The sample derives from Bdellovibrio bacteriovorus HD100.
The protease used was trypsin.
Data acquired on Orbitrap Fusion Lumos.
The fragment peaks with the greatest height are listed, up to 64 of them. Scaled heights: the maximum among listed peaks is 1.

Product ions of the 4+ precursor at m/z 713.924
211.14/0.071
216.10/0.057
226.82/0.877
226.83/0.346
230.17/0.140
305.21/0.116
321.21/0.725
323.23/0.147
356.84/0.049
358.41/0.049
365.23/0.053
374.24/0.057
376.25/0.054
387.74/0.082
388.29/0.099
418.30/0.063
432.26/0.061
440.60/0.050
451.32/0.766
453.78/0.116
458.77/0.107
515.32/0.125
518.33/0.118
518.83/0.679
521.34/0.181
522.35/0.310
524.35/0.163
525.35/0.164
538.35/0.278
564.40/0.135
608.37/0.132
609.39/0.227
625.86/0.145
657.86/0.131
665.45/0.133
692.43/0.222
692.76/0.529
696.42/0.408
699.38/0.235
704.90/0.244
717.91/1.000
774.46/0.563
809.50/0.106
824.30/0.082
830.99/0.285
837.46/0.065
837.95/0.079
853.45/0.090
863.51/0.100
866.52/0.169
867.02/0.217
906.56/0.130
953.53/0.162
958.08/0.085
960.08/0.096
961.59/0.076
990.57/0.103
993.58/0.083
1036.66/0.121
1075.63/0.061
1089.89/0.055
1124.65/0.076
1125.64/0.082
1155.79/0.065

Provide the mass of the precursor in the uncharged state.
Evaluating 4 × (m/z − 1.00728) gives 2851.667 Da.

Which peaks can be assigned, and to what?
- b(7)++, 717.91
- y(1), 451.32
- b(4)++, 518.83
- b(8)++, 774.46
- y(4), 696.42
- b(9)++, 830.99
- y(2), 538.35
- y(3), 609.39
- b(10)++ isotope, 867.02
- b(10)++, 866.52
- y(6), 906.56
- b(4), 1036.66
- y(6)++, 453.78
- tag ion, 305.21
- y(5), 809.50
- y(7), 993.58

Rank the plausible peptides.
(tmtpro)-K(tmtpro)ALDPWDLLAQSPISASK(tmtpro)
Posterior probability: 0.99

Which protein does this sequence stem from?
YusX protein (yusX, Q6MHE7), residues 304 to 321.

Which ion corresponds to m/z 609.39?
That's y(3) at m/z 609.39, in other words the last 3 residues (ASK), charge 1+.

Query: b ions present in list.
b4, b7, b8, b9 and b10.